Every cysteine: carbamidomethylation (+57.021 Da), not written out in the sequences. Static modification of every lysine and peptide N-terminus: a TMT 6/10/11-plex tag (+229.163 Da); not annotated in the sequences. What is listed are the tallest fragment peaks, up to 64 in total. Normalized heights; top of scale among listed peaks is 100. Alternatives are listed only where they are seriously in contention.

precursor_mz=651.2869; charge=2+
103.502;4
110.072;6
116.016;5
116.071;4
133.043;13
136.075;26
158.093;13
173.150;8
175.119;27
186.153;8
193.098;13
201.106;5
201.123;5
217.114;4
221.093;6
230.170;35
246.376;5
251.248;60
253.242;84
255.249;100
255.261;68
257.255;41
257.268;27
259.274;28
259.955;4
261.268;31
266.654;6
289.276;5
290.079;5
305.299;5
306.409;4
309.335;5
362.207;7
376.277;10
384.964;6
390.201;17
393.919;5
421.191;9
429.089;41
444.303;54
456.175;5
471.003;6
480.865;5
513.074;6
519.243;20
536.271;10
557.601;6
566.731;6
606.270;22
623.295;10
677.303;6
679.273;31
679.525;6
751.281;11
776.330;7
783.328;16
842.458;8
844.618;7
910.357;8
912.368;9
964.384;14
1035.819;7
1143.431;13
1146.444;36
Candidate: CECPMGYR
Confidence: 99%
Mods: only the fixed ones
Elemental formula: C50[13C]4H85N14[15N]O16S3
Precursor mass error: +2.1 ppm
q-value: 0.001
Order not shown by the fragments: M5-G6
Explained peaks: 230.170 intact tag, 679.273 b3, 175.119 y1, 136.075 immonium Y, 606.270 y5-NH3, 519.243 b2, 390.201 b1, 783.328 y6, 964.384 b6, 133.043 immonium C(cam), 158.093 y1-NH3, 623.295 y5, 912.368 y7, 362.207 a1, 776.330 b4

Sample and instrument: Taxonomy: Cyprinodon variegatus. Sample details: run type: fraction series; material: liver; sex: male; TMT mix: 5 ethinyl estradiol 100 ng/L pools and 5 solvent control (DMSO) pools; time: 7 days exposure. The peptides come from proteins digested with trypsin. Measured on LTQ Orbitrap Elite.